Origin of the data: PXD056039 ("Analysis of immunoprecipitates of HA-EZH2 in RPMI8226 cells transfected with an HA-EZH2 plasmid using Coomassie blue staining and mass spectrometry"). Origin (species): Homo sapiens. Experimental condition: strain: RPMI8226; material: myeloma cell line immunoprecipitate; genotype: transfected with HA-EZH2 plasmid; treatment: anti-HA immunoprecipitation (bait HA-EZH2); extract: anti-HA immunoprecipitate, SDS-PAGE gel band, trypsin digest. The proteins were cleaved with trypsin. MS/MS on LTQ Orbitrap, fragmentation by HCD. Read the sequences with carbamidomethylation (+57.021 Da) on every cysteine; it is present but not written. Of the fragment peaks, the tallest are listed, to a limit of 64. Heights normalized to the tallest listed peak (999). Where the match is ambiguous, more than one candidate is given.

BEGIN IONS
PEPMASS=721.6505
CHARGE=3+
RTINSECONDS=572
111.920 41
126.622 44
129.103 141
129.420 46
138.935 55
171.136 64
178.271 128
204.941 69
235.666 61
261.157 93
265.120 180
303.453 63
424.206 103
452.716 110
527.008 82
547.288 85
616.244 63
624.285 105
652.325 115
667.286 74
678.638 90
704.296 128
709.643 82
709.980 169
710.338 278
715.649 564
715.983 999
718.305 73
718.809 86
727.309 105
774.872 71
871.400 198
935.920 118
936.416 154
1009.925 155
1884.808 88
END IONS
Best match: EYEGHEDKAAEGHYASQNK (99%)
Modifications: none; Molecular formula: C91H131N27O35; Theoretical neutral mass: 2161.9301 Da; Precursor error: -0.2 ppm; Intensity explained: 74%; Cleavages seen: 10 of 18; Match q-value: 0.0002; Protein: Angiomotin-like protein 1 (AMOTL1, Q8IY63); Residues: 533-551; Order taken from the database: G4-H5, E6-D7, K8-E11, A15-Q17, N18-K19
Matched peaks:
ion	m/z
y(2) +NK	261.16
y(5) +ASQ	547.29
y(6) +Y	710.34
y(7)^2 +H	424.21
y(8)^2 +G	452.72
y(12)^2	652.33
y(16)^2	871.40
y(17)^2 +E	935.92
y(17)^3	624.29
y(18)^3 +Y	678.64
b(5)	616.24
b(13)^2	727.31
y(1)-18	129.10
b(13)-18^2	718.31
b(17)-18	1884.81
a(2)	265.12
prec-18^3	715.65
prec-17^3	715.98
b(13)-18^2 iso1	718.81
y(17)^2 iso1	936.42